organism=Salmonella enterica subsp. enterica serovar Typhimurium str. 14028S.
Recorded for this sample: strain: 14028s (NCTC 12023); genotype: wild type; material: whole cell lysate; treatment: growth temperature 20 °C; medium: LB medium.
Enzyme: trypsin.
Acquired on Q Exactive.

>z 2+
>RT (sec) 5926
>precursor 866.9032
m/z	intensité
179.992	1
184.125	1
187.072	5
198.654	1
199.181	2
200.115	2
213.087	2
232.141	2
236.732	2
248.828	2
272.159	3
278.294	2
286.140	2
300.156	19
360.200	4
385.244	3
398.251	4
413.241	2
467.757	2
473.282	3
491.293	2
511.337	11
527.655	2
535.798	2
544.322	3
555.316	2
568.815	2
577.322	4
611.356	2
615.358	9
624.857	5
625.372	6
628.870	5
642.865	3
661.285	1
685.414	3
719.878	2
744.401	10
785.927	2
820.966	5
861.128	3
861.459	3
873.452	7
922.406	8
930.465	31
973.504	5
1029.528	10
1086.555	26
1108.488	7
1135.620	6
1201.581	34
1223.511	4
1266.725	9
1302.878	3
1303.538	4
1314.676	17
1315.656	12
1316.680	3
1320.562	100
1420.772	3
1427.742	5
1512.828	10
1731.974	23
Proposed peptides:
1) GELLPDWGQEC(cam)VSSR (prob. 90%)
Modifications: carbamidomethylation on C11; Monoisotopic mass: 1731.7886 Da; Precursor error: +1.9 ppm; Backbone bonds with an ion: 6 of 14; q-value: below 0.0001; Precursor neutral mass: 1731.792 Da; Order not fixed by the main ion series: G1-E2, G8-R15
Peaks accounted for: 1320.562 -> y11, 300.156 -> b3, 922.406 -> y8, 1108.488 -> y9, 187.072 -> b2, 1223.511 -> y10, 1303.538 -> y11-NH3, 385.244 -> a4, 272.159 -> a3, 413.241 -> b4